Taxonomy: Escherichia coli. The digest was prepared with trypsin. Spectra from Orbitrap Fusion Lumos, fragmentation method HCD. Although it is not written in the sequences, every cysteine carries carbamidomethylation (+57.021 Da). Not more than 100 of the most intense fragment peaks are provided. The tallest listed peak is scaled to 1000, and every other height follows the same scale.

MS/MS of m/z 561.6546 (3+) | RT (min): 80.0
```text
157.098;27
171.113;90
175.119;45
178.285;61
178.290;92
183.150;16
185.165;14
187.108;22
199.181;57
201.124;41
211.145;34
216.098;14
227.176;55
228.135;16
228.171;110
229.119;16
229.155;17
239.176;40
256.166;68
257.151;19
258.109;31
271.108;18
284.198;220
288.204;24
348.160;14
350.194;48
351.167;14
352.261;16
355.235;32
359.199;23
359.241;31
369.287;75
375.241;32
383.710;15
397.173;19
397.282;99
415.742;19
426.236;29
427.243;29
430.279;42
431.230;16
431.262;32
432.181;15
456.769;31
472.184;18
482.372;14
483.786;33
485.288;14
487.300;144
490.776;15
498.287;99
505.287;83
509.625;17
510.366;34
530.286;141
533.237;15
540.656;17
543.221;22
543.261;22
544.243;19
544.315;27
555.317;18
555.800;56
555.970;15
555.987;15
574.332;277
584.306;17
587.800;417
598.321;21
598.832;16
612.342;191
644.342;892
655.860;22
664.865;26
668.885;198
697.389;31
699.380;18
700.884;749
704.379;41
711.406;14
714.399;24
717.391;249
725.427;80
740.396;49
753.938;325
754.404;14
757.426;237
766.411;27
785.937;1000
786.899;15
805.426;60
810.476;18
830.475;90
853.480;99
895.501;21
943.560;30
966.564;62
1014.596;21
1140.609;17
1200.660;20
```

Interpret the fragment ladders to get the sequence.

The neutral mass is 1681.942 Da for the 3+ precursor at m/z 561.6546.

y series | from C-terminus | start H2O + H+ (19.018):
y1 175.119: +156.101 = R
y2 288.204: +113.085 = L/I
y3 359.241: +71.037 = A
y4 430.279: +71.038 = A
y5 487.300: +57.021 = G
y6 574.332: +87.032 = S
y7 717.391: +143.059 = E(+14.02)
y8 830.475: +113.084 = L/I
y9 943.560: +113.085 = L/I
y10 1014.596: +71.036 = A
y(n) 1200.660: +186.064 = a gap consistent with W, or A + D, or E + G
The gap from the last y ion to the whole peptide (MH+) is 482.29, which corresponds to an unassigned stretch

b ions in order from the N-terminus, measured from a proton (1.007):
b(n) 157.098: +156.091 = a gap consistent with R, or G + V
b(n) 256.166: +99.068 = V
b(n) 355.235: +99.069 = V
b(n) 598.321: +243.086 = a gap consistent with D + Q, or E + N, or G + W
b(n) 740.396: +142.075 = perhaps A + A
b(n) 853.480: +113.084 = L/I
b(n) 966.564: +113.084 = L/I

The complement of y 1200.660 lies 128.06 from b 355.235: Q
The complement of y 1200.660 lies 115.02 from b 598.321: D
The complement of y 1014.596 lies 71.04 from b 598.321: A

These steps get as far as [156.091 Da]VVQDAALLE(+14.02)SGAALR, leaving the gaps open. Leu and Ile weigh the same, so both are written L.

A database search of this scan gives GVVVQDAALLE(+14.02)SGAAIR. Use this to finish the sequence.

GV weighs 156.090, for the gap of 156.091.
The peptide's calculated mass is 1681.936 Da.

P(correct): 90%
Marked peaks: 157.10 is b2 | 175.12 is y1 | 216.10 is int(SGA) | 228.17 is a3 | 256.17 is b3 | 258.11 is int(DAA) | 288.20 is y2 | 350.19 is y7-H2O^2 | 355.24 is b4 | 359.20 is y7^2 | 359.24 is y3 | 415.74 is y8^2 | 430.28 is y4 | 487.30 is y5 | 509.63 is y15^3 | 574.33 is y6 | 598.32 is b6 | 655.86 is y13-H2O^2 | 664.87 is y13^2 | 699.38 is y7-H2O | 714.40 is y14^2 | 717.39 is y7 | 740.40 is b8 | 830.48 is y8 | 853.48 is b9 | 943.56 is y9 | 966.56 is b10 | 1014.60 is y10 | 1200.66 is y12